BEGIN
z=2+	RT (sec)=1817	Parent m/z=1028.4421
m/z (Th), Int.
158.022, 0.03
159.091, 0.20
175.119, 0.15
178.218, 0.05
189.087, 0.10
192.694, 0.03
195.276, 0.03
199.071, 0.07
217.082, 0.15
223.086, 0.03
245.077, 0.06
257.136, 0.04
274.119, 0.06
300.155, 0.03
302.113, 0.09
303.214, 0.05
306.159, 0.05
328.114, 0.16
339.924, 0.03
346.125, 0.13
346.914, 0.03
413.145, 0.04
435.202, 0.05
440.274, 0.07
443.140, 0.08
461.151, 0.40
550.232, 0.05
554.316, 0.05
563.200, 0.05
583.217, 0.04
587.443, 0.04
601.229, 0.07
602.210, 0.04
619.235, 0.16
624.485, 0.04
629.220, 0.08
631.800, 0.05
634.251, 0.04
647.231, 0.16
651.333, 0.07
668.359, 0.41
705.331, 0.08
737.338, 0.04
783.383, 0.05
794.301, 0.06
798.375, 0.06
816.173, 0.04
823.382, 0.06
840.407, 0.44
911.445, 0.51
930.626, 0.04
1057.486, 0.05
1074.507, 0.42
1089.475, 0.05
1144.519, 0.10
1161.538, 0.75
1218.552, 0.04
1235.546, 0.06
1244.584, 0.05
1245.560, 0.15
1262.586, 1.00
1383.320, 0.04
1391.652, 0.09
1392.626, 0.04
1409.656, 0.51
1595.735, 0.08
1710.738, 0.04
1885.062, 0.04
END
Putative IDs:
#1 DTEDWFTSYAGDNNHKR, 0.99
Modified residues: none | Intensity explained: 87% | Cleavages seen: 15 of 16 | Protein: YD repeat protein (Fjoh_0606, A5FMC0) | Position in protein: 2338-2354 | Organism: Flavobacterium johnsoniae | Measured neutral mass: 2054.870 Da
Interpreted peaks: 159.09 (imm. W), 175.12 (y1), 189.09 (a2), 199.07 (b2-18), 217.08 (b2), 245.08 (internal ED), 274.12 (internal DW-28), 302.11 (internal DW), 303.21 (y2), 328.11 (b3-18), 346.13 (b3), 435.20 (internal WFT), 440.27 (y3), 443.14 (b4-18), 461.15 (b4), 550.23 (internal DWFT), 554.32 (y4), 619.24 (a5), 629.22 (b5-18), 631.80 (y11(2+)), 647.23 (b5), 651.33 (y5-17), 668.36 (y5), 705.33 (y12(2+)), 783.38 (y6), 794.30 (b6), 798.38 (y13(2+)), 823.38 (y7-17), 840.41 (y7), 911.45 (y8), 1057.49 (y9-17), 1074.51 (y9), 1144.52 (y10-17), 1161.54 (y10), 1244.58 (y11-18), 1245.56 (y11-17), 1262.59 (y11), 1391.65 (y12-18), 1392.63 (y12-17), 1409.66 (y12), 1595.74 (y13)

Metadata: Material from Flavobacterium johnsoniae UW101 was analysed. Conditions of this sample: strain: UW101; extract: SDS-PAGE gel bands, trypsin digest. The enzyme used for digestion was trypsin. Tandem mass spectra were obtained on Orbitrap Fusion Lumos.